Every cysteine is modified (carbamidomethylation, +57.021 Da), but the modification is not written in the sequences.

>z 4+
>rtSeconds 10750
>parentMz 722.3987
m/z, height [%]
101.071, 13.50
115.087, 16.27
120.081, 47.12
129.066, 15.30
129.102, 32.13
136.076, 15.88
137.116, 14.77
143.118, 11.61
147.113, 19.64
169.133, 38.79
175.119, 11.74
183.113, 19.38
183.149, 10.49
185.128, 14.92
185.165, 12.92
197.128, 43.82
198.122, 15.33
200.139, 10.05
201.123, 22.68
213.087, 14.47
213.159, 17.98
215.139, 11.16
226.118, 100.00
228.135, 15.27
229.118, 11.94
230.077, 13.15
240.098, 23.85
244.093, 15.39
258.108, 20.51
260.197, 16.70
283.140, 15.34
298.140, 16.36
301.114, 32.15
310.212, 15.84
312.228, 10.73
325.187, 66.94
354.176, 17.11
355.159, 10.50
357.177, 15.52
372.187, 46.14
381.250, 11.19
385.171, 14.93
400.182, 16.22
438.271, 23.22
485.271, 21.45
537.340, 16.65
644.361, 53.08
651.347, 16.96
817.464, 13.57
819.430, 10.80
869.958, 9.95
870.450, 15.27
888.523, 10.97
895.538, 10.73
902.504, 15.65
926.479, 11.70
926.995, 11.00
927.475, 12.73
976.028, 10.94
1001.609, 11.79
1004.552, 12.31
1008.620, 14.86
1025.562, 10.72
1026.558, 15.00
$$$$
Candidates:
  AGDGVPQVIVVLTDGHSKDGLALPSAELK	high, 90%
Modified residues: none | Molecular formula: C127H212N34O42 | Theoretical neutral mass: 2885.5498 Da | Precursor error: +5.5 ppm | Explained intensity: 24% | Backbone bonds with an ion: 11 of 28 | From protein: Collagen alpha-3(VI) chain (COL6A3, P12111) | Protein positions: 138-166 | Neutral mass: 2885.566 Da | Order not fixed by the main ion series: A1-G2, P6-I9, V11-L12, D14-L23, P24-E27
Marked peaks:
* 644.361 = y6+
* 372.187 = a5+
* 301.114 = b4+
* 129.102 = y1-H2O+
* 147.113 = y1+
* 260.197 = y2+
* 400.182 = b5+
* 244.093 = b3+
* 129.066 = b2+
* 101.071 = a2+
* 976.028 = y19++
* 819.430 = y16++
* 1025.562 = y20++
* 869.958 = y17++

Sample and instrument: Sampled organism(s): Homo sapiens. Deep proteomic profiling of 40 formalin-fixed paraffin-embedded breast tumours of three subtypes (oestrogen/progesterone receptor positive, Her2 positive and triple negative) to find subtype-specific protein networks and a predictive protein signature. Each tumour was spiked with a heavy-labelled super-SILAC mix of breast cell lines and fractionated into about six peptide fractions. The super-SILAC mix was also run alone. For digestion, trypsin was used. Which fragmentation method? HCD.